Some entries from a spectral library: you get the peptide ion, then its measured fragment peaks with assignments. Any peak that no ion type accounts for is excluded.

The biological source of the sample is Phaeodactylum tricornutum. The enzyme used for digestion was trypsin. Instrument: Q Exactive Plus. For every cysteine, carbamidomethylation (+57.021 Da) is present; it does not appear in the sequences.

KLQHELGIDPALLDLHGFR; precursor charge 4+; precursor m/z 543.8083
175.118 999 y1
258.636 325 y4++
282.180 290 int. PAL
284.122 411 int. DPA
379.206 781 y3
485.775 240 y8++
507.304 309 b4
516.265 565 y4
517.784 314 b9++
569.820 471 y10++
629.347 628 y5
744.374 886 y6
806.447 316 b7
857.460 849 y7
970.546 404 y8
P(correct): 90%

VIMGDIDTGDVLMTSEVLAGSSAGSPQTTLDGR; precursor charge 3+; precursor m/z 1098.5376
226.118 80 int. PQ
232.139 537 y2
304.095 133 int. MGD
347.166 90 y3
516.243 146 b5
561.295 90 y5
629.331 119 b6
662.340 94 y6
887.454 691 y8
974.484 347 y9
1017.450 183 b10
1031.508 999 y10
1102.544 415 y11
1116.520 217 b11
1189.578 320 y12
1229.611 282 b12
1276.619 172 y13
1315.613 117 y14-H2O
1333.632 618 y14
1360.650 79 b13
1386.658 70 y15-H2O
1404.673 269 y15
1517.746 106 y16
1616.817 45 y17
P(correct): 99%

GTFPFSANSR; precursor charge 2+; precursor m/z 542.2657
120.081 999 imm. F
131.081 31 a2
141.065 45 b2-H2O
159.076 38 b2
175.119 101 y1
217.133 206 int. FP-CO
245.128 93 int. FP
288.134 73 b3-H2O
332.159 21 y6-H2O++
376.193 22 y3
380.690 34 y7-H2O++
389.695 224 y7++
447.230 54 y4
463.231 21 y8++
517.237 20 y5-NH3
534.262 316 y5
681.329 264 y6
761.357 25 y7-NH3
778.381 460 y7
925.447 27 y8
P(correct): 99%